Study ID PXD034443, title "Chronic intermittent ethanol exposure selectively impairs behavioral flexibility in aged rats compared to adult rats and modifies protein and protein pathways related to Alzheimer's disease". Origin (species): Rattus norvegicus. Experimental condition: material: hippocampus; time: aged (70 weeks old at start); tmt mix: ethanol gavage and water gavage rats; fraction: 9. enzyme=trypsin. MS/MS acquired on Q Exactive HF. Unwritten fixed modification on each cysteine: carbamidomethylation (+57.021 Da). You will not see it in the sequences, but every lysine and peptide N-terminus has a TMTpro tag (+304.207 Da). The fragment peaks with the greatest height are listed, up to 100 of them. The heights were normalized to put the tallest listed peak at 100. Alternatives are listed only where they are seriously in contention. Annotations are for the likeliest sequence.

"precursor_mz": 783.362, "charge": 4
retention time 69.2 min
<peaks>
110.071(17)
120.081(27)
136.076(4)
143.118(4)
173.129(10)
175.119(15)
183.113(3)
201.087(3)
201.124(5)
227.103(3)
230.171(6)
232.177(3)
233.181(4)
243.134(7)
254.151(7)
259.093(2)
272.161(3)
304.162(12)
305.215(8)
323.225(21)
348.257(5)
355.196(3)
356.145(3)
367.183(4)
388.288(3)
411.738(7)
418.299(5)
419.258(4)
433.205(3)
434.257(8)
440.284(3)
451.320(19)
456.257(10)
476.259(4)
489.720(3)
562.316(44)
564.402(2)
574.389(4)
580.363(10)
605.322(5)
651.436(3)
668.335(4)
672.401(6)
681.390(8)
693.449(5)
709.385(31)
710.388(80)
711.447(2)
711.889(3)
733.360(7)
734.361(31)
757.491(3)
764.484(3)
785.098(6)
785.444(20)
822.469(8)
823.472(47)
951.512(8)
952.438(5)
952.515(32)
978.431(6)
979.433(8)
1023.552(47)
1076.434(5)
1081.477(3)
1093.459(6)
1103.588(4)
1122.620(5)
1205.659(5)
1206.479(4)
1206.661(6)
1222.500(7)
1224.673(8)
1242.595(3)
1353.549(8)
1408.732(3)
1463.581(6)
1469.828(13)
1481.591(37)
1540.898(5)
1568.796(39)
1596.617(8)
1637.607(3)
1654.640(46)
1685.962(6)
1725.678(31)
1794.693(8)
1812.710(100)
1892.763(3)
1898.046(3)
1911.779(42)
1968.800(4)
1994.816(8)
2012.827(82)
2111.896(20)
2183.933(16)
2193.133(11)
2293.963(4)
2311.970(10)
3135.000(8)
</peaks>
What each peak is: y1 +R at 175.12, y2 +E at 304.16, y3 +E at 433.21, y6 +GSR at 733.36, y6^2+ at 367.18, b1 +E at 434.26, b2 +Q at 562.32, b3 +F at 709.39, b4 +L at 822.47, b5 +E at 951.51, a3 at 681.39, F immonium at 120.08, tag ion at 305.22
Sequence: EQFLEAVTVSAGDEEEDEDGSREER, probability 90%
Chemical formula: C122[13C]7H201N33[15N]2O55 | Explained intensity: 14% | Backbone bonds with an ion: 9 of 24 | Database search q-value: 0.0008 | Source protein: Sodium/calcium exchanger 2 (Slc8a2, P48768) | Protein's organism: Rattus norvegicus | Residues the ladder does not order: A6-D19, G20-R22